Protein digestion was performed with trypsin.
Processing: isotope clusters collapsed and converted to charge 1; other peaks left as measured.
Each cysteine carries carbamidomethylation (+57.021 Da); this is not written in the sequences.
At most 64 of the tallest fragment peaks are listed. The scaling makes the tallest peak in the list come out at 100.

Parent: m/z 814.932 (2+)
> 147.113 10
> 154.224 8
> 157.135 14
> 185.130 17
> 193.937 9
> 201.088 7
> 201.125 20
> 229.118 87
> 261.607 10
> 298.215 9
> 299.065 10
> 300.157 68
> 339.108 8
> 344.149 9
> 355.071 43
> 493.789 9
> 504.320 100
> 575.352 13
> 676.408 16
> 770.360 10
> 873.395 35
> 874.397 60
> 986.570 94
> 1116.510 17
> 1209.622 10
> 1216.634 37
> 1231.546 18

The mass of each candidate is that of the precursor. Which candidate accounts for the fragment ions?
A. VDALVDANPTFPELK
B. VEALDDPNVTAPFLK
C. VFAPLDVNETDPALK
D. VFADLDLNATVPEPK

It's B: VEALDDPNVTAPFLK.

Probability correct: 0.99
Assigned peaks:
504.320  y4
986.570  y9
229.118  b2
300.157  b3
1216.634  y11
201.125  a2
185.130  internal AL
676.408  y6
157.135  internal AL-CO
575.352  y5
147.113  y1
493.789  y9^2
344.149  internal LDD
201.088  internal EA